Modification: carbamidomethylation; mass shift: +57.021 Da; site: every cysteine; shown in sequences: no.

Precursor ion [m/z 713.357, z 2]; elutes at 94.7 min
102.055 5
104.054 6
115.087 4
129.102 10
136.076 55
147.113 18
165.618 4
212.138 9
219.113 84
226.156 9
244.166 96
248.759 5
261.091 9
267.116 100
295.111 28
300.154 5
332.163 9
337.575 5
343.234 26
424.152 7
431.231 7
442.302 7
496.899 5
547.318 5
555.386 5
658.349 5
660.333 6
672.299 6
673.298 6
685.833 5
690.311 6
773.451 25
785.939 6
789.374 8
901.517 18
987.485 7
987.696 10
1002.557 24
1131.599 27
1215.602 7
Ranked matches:
1. YMETQSMLVVPK [0.99]
Theoretical neutral mass: 1424.7044 Da
Matched intensity: 68%
Protein: Aldehyde oxidase (AOX1, Q06278)
Residues: 752-763
Precursor neutral mass: 1424.699 Da
Residues the ladder does not order: Y1-M2, Q5-M7
Peak assignments: a2 267.116; y2 244.166; imm(Y) 136.076; b2 295.111; y10 1131.599; y3 343.234; y9 1002.557; y1 147.113; y8 901.517; y1-H2O 129.102; ME internal 261.091; SML internal 332.163; y2-H2O 226.156; b3 424.152; SMLV internal 431.231; y4 442.302; imm(M) 104.054; y5 555.386; imm(E) 102.055

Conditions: In terms of species, the sample is from Homo sapiens. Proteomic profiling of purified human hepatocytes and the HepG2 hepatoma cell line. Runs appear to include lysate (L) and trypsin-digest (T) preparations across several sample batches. Sample details: method: Q Exactive, LC-MS/MS. The technique used to fragment the peptides was HCD.